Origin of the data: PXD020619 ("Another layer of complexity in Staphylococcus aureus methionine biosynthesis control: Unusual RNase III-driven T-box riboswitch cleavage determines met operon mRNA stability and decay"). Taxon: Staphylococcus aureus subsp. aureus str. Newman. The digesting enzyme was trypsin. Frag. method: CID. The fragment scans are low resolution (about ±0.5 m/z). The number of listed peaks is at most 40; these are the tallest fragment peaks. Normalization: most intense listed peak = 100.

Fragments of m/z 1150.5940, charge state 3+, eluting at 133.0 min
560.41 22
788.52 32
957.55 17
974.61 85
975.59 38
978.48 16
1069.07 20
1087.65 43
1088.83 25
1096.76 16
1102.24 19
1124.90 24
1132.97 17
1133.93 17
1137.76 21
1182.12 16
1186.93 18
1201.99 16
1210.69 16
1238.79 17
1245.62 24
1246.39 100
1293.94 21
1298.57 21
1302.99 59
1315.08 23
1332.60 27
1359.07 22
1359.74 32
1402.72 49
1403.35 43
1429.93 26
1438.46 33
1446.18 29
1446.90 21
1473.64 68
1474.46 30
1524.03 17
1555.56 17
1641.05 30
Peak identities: 560.41: y5 | 788.52: y7 +LD | 974.61: y8 +W | 1087.65: y9 +L | 1186.93: y10 +V | 1429.93: y12 +DQ | 1245.62: y22++ | 1359.07: y24++ +LL | 1402.72: y25++ +S | 1473.64: y27++ +AA | 1132.97: b22++ | 1182.12: b23++ +V | 1238.79: b24++ +L | 1446.18: b27++ +WLD | 1524.03: b29++ +GV | 957.55: y8-NH3 | 975.59: y8 13C | 1088.83: y9 13C
Ranked matches:
1. VAGNYAASLLAQTNANKLGYDQVLWLDGVEQK [90%]
Monoisotopic mass: 3448.7627 Da
Explained intensity: 47%
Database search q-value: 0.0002
Protein match: Probable branched-chain-amino-acid aminotransferase (ilvE, P63512)
Position in protein: 197-228
Organism: Staphylococcus aureus
Residues whose order the peaks leave open: V1-Y5, A11-Y20, D21-Q22, L26-D27, G28-V29, E30-K32